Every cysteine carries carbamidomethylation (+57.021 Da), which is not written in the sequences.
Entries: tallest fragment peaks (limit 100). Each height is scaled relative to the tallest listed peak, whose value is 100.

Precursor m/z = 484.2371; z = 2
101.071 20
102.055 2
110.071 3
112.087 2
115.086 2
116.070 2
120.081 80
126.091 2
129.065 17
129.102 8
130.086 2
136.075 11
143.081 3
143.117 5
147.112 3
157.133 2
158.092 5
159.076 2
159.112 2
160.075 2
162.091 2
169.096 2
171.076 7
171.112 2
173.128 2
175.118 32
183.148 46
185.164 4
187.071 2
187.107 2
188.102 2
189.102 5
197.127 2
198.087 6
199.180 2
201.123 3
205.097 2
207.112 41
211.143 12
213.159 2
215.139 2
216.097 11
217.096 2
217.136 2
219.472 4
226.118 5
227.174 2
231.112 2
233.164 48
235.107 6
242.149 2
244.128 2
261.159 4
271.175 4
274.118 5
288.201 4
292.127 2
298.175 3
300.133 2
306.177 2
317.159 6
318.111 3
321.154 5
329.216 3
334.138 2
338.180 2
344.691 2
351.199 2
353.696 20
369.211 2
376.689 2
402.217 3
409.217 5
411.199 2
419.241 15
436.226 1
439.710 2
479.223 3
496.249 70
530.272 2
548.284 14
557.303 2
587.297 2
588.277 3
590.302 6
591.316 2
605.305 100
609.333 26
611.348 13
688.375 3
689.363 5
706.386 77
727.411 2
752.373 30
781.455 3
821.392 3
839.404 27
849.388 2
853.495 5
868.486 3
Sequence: GASFGEMLR
Confidence: 0.99
PTMs: none
Formula: C41H66N12O13S
Theoretical neutral mass: 966.4593 Da
Matched intensity: 48%
Residues the ladder does not order: G1-A2
Marked peaks:
m/z 101.071: a2
m/z 102.055: imm. E
m/z 112.087: imm. R-NH3
m/z 120.081: imm. F
m/z 129.065: b2
m/z 158.092: y1-NH3
m/z 159.076: int(AS)
m/z 175.118: y1
m/z 187.071: int(GE)
m/z 188.102: a3
m/z 198.087: b3-H2O
m/z 205.097: int(FG)
m/z 207.112: int(SF-CO)
m/z 216.097: b3
m/z 217.096: int(SF-H2O)
m/z 235.107: int(SF)
m/z 271.175: y2-NH3
m/z 274.118: int(SFG-H2O)
m/z 288.201: y2
m/z 292.127: int(SFG)
m/z 318.111: int(GEM)
m/z 334.138: int(FGE)
m/z 376.689: y6(2+)
m/z 402.217: y3-NH3
m/z 411.199: y7-H2O(2+)
m/z 419.241: y3
m/z 530.272: y4-H2O
m/z 548.284: y4
m/z 587.297: y5-H2O
m/z 588.277: y5-NH3
m/z 605.305: y5
m/z 752.373: y6
m/z 821.392: y7-H2O
m/z 839.404: y7

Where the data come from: Recorded for this sample: organism: Homo sapiens; material: ancient dental calculus; protein fraction: insoluble (GuHCl). The digest was prepared with trypsin.